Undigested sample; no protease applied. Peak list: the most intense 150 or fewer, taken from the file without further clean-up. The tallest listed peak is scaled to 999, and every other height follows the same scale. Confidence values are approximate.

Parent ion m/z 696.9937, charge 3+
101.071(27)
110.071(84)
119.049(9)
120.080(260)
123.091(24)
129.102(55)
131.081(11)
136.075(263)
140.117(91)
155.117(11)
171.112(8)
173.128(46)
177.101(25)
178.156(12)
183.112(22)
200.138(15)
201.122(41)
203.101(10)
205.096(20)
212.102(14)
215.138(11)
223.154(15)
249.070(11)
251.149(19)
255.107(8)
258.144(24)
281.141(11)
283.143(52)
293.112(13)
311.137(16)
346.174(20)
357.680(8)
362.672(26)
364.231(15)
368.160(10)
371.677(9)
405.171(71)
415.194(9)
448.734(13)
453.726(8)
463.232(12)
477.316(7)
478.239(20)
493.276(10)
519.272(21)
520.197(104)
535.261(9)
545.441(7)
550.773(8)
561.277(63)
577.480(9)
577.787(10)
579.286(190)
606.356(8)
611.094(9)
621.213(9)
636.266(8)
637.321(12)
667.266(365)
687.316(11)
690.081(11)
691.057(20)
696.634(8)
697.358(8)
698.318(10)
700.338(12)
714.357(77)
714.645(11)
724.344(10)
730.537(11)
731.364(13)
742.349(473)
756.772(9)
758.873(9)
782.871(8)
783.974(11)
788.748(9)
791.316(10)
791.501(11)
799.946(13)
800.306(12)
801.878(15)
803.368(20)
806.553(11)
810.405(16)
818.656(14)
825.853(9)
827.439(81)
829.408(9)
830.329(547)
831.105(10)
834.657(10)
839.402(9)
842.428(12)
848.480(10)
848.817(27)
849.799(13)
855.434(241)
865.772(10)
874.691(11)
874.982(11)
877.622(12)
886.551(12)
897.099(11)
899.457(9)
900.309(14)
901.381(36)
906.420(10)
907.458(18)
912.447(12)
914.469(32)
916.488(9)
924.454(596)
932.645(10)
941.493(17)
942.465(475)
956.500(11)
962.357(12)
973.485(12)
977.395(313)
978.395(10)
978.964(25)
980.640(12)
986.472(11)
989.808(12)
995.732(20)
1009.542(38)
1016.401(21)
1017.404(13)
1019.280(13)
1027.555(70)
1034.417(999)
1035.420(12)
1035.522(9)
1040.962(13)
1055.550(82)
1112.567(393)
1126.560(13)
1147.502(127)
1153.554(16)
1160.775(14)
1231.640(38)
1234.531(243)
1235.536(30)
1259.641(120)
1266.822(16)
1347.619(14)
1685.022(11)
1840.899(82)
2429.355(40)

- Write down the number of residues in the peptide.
  A total of 17 residues.

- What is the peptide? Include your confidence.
  RASYTYLSLGFYFDRDD
Est. probability: 99%

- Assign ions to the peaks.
  y8 1034.417, b8-H2O 924.454, y6 830.329, b8 942.465, b6 742.349, b10 1112.567, y5 667.266, y7 977.395, Imm-Y 136.075, Imm-F 120.080, y10 1234.531, b7 855.434, b5 579.286, y9 1147.502, b11 1259.641, y4 520.197, b15 1840.899, b9 1055.550, a7 827.439, a6 714.357, y3 405.171, a9 1027.555, b5-H2O 561.277, internal-FY-CO 283.143, internal-LS-CO 173.128, internal-LS 201.122, a11 1231.640, a8 914.469, y10 iso1 1235.536, b6-H2O^2+ 362.672, internal-GF-CO 177.101, internal-SLG 258.144, internal-LS-H2O 183.112, y8-H2O 1016.401, b9-H2O^2+ 519.272, internal-GF 205.096, b4 478.239, internal-FY 311.137, y11 1347.619, y8-H2O iso1 1017.404, y8 iso1 1035.420, y2 249.070, b5-H2O^2+ 281.141, internal-GFY 368.160, y7 iso1 978.395, b6-H2O 724.344, b6^2+ 371.677, internal-LG 171.112

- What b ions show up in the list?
  b4, b5, b6, b7, b8, b9, b10, b11 and b15.

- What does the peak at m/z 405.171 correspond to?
  The peak at m/z 405.171 is y3: the last 3 residues (RDD), charge 1+.